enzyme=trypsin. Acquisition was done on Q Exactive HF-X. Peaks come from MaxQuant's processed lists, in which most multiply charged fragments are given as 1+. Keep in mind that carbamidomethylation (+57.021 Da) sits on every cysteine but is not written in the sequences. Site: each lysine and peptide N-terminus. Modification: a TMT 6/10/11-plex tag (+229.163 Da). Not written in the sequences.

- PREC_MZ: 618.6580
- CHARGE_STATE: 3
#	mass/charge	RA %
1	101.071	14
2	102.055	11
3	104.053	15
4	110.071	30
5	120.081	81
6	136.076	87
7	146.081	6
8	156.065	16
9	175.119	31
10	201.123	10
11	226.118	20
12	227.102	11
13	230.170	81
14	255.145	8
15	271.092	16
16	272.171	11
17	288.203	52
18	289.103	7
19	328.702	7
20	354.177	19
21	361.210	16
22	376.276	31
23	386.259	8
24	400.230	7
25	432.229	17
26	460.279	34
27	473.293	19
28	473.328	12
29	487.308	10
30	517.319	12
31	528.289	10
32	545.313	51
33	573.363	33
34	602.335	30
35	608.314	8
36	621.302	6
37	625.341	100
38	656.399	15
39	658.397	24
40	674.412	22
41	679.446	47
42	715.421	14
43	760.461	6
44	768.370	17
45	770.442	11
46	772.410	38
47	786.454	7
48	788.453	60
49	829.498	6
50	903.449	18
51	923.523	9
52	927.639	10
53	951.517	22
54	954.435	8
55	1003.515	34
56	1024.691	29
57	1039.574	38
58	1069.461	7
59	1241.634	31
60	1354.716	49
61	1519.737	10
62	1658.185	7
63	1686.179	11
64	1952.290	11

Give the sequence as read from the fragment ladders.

The 3+ precursor at m/z 618.6580 corresponds to a neutral mass of 1852.952 Da.

y ladder from the C-terminus, baseline water + proton = 19.018:
y1 175.119: +156.101 = R
y2 272.171: +97.052 = P
y3 400.230: +128.059 = Q
y4 528.289: +128.059 = Q
y5 625.341: +97.052 = P
y6 772.410: +147.069 = F
y7 903.449: +131.039 = M
From the last y ion to the intact peptide (MH+): 950.51 = a gap (residues unknown)

The b series goes from the N-terminus, and its starting value is a proton (1.007):
b1 361.210: +360.203 = M with the terminal +229.16
b2 460.279: +99.069 = V
b3 573.363: +113.084 = L/I
b4 674.412: +101.049 = T
b5 788.453: +114.041 = N
b6 951.517: +163.064 = Y

Matched to MVLTNYMFPQQPR, 1852.953 Da calc. Caveat: nothing in these steps tells L from I.

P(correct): 99%
Fragment ions:
- 175.119: y1+
- 272.171: y2+
- 400.230: y3+
- 528.289: y4+
- 625.341: y5+
- 772.410: y6+
- 903.449: y7+
- 361.210: b1+
- 460.279: b2+
- 573.363: b3+
- 674.412: b4+
- 788.453: b5+
- 951.517: b6+
- 255.145: y2-NH3+
- 608.314: y5-NH3+
- 656.399: b4-H2O+
- 770.442: b5-H2O+
- 760.461: a5+
- 923.523: a6+
- 226.118: internal PQ
- 354.177: internal PQQ
- 101.071: imm. Q
- 104.053: imm. M
- 120.081: imm. F
- 136.076: imm. Y
- 230.170: intact tag